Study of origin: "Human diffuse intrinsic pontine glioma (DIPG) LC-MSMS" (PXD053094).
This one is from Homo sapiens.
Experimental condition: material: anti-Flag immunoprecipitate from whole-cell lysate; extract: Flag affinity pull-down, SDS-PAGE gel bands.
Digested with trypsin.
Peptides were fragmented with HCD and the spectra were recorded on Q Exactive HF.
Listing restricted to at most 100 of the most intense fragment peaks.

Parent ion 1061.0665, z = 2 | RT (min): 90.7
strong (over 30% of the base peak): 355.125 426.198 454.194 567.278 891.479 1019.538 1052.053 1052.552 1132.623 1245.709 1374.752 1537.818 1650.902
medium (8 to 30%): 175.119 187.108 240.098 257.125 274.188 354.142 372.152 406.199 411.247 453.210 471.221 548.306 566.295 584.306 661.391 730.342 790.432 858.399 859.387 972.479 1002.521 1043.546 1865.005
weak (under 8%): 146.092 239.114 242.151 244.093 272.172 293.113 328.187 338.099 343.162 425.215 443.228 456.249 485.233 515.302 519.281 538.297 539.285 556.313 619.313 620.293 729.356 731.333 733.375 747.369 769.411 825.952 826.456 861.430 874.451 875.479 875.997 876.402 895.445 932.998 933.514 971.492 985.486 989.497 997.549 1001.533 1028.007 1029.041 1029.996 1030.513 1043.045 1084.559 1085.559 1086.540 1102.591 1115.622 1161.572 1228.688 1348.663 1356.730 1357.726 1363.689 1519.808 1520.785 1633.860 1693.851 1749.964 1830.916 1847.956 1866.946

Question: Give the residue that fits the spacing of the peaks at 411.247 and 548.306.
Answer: The peaks are 137.059 apart, matching histidine (H) with residue mass 137.059.

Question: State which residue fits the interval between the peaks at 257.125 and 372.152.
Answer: The residue mass of aspartate (D) is 115.027, which matches the gap of 115.027.

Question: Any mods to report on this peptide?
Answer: No, there is none to report.

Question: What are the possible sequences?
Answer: QQDVIYELIQTELHHVR
Certainty: confident, 99%

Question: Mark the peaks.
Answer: 175.119 y1 | 274.188 y2 | 411.247 y3 | 548.306 y4 | 661.391 y5 | 790.432 y6 | 891.479 y7 | 1019.538 y8 | 1132.623 y9 | 1245.709 y10 | 1374.752 y11 | 1537.818 y12 | 769.411 y12²⁺ | 1650.902 y13 | 825.952 y13²⁺ | 1749.964 y14 | 875.479 y14²⁺ | 1865.005 y15 | 932.998 y15²⁺ | 257.125 b2 | 372.152 b3 | 471.221 b4 | 584.306 b5 | 747.369 b6 | 989.497 b8 | 874.451 y7-NH3 | 1001.533 y8-H2O | 1002.521 y8-NH3 | 1228.688 y10-NH3 | 1356.730 y11-H2O | 1357.726 y11-NH3 | 1519.808 y12-H2O | 1520.785 y12-NH3 | 1633.860 y13-NH3 | 239.114 b2-H2O | 240.098 b2-NH3 | 354.142 b3-H2O | 355.125 b3-NH3 | 453.210 b4-H2O | 454.194 b4-NH3 | 566.295 b5-H2O | 567.278 b5-NH3 | 729.356 b6-H2O | 730.342 b6-NH3 | 858.399 b7-H2O | 859.387 b7-NH3 | 971.492 b8-H2O | 1084.559 b9-H2O | 1085.559 b9-NH3 | 1693.851 b14-NH3 | 1830.916 b15-NH3 | 443.228 a4 | 556.313 a5 | 1052.053 prec-H2O²⁺ | 1052.552 prec-NH3²⁺ | 242.151 int(IQ) | 244.093 int(QD) | 293.113 int(YE) | 328.187 int(DVI) | 343.162 int(QDV) | 406.199 int(IYE) | 456.249 int(QDVI) | 519.281 int(IYEL) | 826.456 y13²⁺ M+1